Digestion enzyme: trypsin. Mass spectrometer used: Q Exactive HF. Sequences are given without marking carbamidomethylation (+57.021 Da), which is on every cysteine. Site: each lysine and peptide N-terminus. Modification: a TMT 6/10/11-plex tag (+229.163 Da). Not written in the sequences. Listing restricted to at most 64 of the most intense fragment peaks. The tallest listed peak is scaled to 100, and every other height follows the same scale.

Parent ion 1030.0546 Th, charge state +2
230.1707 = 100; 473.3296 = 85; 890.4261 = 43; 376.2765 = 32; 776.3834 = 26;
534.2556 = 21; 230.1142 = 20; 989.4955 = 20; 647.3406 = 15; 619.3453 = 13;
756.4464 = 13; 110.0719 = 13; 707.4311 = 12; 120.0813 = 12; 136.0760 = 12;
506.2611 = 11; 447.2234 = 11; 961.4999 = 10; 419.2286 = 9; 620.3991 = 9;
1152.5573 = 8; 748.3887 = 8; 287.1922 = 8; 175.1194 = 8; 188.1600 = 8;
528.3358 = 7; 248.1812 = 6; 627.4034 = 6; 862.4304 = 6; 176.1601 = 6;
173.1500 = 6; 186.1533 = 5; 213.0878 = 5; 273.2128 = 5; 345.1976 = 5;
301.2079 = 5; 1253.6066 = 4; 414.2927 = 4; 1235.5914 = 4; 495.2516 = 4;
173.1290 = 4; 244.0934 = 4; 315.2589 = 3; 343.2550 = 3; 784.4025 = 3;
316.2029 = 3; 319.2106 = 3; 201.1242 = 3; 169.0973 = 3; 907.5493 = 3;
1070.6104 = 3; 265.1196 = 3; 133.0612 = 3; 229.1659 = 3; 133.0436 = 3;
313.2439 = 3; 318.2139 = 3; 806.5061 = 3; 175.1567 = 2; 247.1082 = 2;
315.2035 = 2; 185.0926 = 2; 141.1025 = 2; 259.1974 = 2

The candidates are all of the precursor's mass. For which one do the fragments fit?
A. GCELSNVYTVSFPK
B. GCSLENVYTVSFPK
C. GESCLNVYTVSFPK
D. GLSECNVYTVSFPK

Which one? B, GCSLENVYTVSFPK. b and y ion matches: 14 for A, 16 for B, 13 for C and 13 for D.

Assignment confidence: near certain
Fragment matches:
120.0813 immonium F
133.0436 immonium C(cam)
136.0760 immonium Y
173.1290 int(SL-28)
201.1242 int(SL)
230.1707 whole tag
244.0934 int(EN)
247.1082 int(YT-18)
259.1974 a1
265.1196 int(YT)
287.1922 b1
376.2765 y1
419.2286 a2
447.2234 b2
473.3296 y2
506.2611 a3
534.2556 b3
619.3453 a4
620.3991 y3
647.3406 b4
707.4311 y4
748.3887 a5
776.3834 b5
806.5061 y5
862.4304 a6
890.4261 b6
907.5493 y6
961.4999 a7
989.4955 b7
1070.6104 y7
1152.5573 b8
1235.5914 b9-18
1253.6066 b9